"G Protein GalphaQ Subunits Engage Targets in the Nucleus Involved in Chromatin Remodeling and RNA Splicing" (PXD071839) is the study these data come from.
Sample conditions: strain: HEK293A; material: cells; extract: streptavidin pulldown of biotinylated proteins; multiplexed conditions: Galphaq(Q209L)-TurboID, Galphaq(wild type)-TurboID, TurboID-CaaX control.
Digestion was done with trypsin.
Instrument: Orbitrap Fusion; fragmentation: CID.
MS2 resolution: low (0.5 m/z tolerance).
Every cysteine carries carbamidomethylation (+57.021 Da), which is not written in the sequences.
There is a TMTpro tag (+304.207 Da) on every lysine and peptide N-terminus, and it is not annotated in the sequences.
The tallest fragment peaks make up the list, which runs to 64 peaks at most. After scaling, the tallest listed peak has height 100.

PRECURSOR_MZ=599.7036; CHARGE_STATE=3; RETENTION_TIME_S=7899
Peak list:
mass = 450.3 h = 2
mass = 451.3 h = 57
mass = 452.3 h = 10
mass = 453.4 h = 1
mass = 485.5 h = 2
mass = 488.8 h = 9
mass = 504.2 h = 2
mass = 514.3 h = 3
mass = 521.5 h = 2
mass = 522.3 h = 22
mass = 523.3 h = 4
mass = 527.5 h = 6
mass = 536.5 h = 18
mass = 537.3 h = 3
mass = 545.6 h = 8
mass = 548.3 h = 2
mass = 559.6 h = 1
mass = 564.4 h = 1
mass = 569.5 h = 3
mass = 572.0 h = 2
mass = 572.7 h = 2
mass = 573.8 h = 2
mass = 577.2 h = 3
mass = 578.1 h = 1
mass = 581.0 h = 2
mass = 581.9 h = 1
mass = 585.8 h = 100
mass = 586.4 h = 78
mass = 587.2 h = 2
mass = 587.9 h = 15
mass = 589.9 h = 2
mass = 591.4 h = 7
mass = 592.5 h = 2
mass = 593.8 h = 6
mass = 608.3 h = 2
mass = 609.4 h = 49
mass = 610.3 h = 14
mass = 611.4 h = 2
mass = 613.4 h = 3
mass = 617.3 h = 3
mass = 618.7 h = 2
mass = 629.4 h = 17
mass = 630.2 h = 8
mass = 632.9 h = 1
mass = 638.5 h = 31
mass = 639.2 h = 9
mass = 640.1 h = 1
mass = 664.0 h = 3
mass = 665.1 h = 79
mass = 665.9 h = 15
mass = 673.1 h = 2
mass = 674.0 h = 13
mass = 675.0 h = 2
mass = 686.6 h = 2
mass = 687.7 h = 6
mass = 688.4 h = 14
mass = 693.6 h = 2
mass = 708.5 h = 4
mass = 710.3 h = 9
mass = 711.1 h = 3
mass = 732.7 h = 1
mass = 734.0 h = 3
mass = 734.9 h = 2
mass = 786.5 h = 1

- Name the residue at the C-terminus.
  Lysine (K).

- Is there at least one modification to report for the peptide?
  No, there is none to report.

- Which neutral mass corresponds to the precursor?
  The value is 1796.089 Da, the product of (m/z − 1.00728) and 3.

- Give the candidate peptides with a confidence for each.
  LLQLESTVSAK
Posterior probability: 98%
Lower-ranked matches: none

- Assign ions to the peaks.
  m/z 451.3: y1
m/z 522.3: y2
m/z 609.4: y3
m/z 708.5: y4
m/z 638.5: b9²⁺
m/z 674.0: b10²⁺
m/z 536.5: b7-H2O²⁺
m/z 585.8: b8-H2O²⁺
m/z 629.4: b9-H2O²⁺
m/z 665.1: b10-H2O²⁺
m/z 452.3: y1 M+1
m/z 523.3: y2 M+1
m/z 610.3: y3 M+1

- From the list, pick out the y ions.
  y1, y2, y3 and y4.

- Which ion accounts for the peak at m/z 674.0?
  m/z 674.0 is assigned as b10²⁺, that is, the first 10 residues (LLQLESTVSA), charge 2+.